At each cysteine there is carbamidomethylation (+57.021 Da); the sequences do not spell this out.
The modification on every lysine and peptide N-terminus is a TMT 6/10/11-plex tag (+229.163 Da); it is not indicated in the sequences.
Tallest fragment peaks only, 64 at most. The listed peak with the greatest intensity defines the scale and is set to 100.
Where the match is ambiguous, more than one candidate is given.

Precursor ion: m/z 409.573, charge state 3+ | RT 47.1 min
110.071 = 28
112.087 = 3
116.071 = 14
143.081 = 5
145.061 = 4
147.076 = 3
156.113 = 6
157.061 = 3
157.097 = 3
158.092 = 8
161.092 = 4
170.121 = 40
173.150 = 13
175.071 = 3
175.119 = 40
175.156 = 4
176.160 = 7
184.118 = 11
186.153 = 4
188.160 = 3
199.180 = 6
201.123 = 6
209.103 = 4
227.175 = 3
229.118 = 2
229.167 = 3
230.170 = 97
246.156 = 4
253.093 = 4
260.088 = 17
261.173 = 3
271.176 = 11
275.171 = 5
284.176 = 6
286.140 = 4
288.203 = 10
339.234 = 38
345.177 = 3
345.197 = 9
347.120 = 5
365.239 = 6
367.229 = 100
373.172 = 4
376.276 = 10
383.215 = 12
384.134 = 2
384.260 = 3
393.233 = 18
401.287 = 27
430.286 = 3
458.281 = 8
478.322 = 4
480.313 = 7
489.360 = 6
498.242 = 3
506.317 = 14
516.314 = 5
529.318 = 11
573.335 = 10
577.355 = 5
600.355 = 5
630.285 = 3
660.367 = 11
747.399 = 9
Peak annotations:
mz,ion
175.119,y1
288.203,y2
401.287,y3
516.314,y4
573.335,y5
660.367,y6
747.399,y7
367.229,b1
184.118,b1++
480.313,b2
284.176,b3++
158.092,y1-NH3
271.176,y2-NH3
384.260,y3-NH3
275.171,b3-H2O++
339.234,a1
145.061,SG internal
147.076,SS-CO internal
157.061,SS-H2O internal
175.071,SS internal
199.180,LL-CO internal
201.123,LS internal
227.175,LL internal
229.118,DL internal
260.088,SGD internal
286.140,GDL internal
345.177,LSSG internal
347.120,SSGD internal
373.172,SGDL internal
110.071,H immonium
112.087,R-NH3 immonium
230.170,whole tag
Best hit: HLSSGDLLR
Match confidence: 99%
Bonds covered: 8 of 8 | Source protein: GTP:AMP phosphotransferase AK3, mitochondrial (Ak3, Q9WTP7) | Organism: Mus musculus | Residues the ladder does not order: none

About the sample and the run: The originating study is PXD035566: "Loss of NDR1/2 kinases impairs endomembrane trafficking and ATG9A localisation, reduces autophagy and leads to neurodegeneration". The sample comes from Mus musculus. Sample details: strain: C57BL/6J background; material: hippocampus; time: postnatal day 20; extract: total proteome (phospho-enrichment flow-through), high-pH reversed-phase fraction; tmt mix: 5 control and 5 Ndr1/2 double knockout hippocampi; fraction: high-pH fraction 4. The digest was prepared with trypsin. Recorded with HCD fragmentation (instrument: Orbitrap Eclipse).